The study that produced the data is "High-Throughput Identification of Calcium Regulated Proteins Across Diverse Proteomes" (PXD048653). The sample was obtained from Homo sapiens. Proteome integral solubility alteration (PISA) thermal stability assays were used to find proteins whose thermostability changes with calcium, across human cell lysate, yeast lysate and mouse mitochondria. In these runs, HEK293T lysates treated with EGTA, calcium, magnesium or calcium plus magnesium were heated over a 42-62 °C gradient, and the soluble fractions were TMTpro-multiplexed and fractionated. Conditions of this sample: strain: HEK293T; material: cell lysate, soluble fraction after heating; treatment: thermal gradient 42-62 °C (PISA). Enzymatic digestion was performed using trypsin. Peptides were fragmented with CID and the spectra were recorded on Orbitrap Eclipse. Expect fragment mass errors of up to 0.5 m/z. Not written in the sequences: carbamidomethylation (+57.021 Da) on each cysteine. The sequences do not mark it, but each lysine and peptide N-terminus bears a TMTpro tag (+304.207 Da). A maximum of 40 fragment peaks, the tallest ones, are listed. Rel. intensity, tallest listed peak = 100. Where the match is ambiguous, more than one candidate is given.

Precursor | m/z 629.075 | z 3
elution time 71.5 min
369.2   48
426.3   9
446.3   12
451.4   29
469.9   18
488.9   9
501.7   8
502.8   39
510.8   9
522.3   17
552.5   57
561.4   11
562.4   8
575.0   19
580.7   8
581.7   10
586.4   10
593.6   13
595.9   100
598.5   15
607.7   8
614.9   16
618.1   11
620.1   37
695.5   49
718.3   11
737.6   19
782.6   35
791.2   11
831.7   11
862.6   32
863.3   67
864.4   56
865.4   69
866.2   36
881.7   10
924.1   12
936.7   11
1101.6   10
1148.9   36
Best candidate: KPGIVSPFK (confidence 99%)
Modified residues: only the fixed ones; Monoisotopic mass: 1884.2018 Da; Backbone bonds with an ion: 6 of 8; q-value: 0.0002; From protein: Cerebral cavernous malformations 2 protein (CCM2, Q9BSQ5); Neutral mass: 1884.203 Da
Annotation: {"369.2": "b(1)²⁺", "451.4": "y(1)", "488.9": "y(6)-H2O²⁺", "502.8": "b(4)²⁺", "552.5": "b(5)²⁺", "575.0": "y(8)²⁺", "595.9": "b(6)²⁺", "598.5": "y(2)", "695.5": "y(3)", "718.3": "b(8)²⁺", "737.6": "b(1)", "782.6": "y(4)", "881.7": "y(5)", "1148.9": "y(8)"}